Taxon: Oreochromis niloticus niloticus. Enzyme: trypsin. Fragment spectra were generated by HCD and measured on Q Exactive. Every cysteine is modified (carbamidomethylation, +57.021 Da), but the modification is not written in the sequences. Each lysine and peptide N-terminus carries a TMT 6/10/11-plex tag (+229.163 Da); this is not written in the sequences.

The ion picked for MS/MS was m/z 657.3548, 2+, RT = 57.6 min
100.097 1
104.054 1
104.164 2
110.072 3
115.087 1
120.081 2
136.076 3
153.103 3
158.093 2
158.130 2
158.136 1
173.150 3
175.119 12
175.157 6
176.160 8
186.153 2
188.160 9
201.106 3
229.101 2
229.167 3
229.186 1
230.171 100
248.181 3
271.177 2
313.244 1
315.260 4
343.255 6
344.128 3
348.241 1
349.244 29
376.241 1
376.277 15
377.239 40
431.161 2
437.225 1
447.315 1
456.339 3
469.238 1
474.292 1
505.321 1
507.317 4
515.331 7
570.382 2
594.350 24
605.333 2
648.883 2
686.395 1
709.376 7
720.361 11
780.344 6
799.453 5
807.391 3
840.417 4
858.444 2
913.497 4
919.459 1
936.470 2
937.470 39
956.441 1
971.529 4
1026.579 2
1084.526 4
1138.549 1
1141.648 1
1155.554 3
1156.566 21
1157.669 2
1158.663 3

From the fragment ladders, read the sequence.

For precursor m/z 657.3548 and charge 2+: neutral mass 1312.695 Da.

y series, reading in from the C-terminus, initial value water plus a proton (19.018):
y1 376.277: +357.259 = K(+229.16)
y2 507.317: +131.040 = M
y3 594.350: +87.033 = S
y4 709.376: +115.026 = D
y5 840.417: +131.041 = M
y6 937.470: +97.053 = P
MH+ exceeds the last y ion by 376.23, corresponding to F with the terminal +229.16

The b series is read from the N-terminus and starts from a proton (1.007):
b1 377.239: +376.232 = F with the terminal +229.16
b2 474.292: +97.053 = P
b3 605.333: +131.041 = M
b4 720.361: +115.028 = D
b5 807.391: +87.030 = S
End of the b ladder to MH+ - H2O: 488.30 = a gap that could be K(+229.16) + M

Result: FPMDSMK, 1312.693 Da (calculated).

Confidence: very high, 99%
Fragment assignments:
* 376.28 = y1+
* 507.32 = y2+
* 594.35 = y3+
* 709.38 = y4+
* 840.42 = y5+
* 937.47 = y6+
* 469.24 = y6++
* 377.24 = b1+
* 474.29 = b2+
* 605.33 = b3+
* 720.36 = b4+
* 807.39 = b5+
* 919.46 = y6-H2O+
* 349.24 = a1+
* 201.11 = internal-PM-CO
* 229.10 = internal-PM
* 344.13 = internal-PMD
* 431.16 = internal-PMDS
* 104.05 = immonium M
* 120.08 = immonium F
* 230.17 = tag ion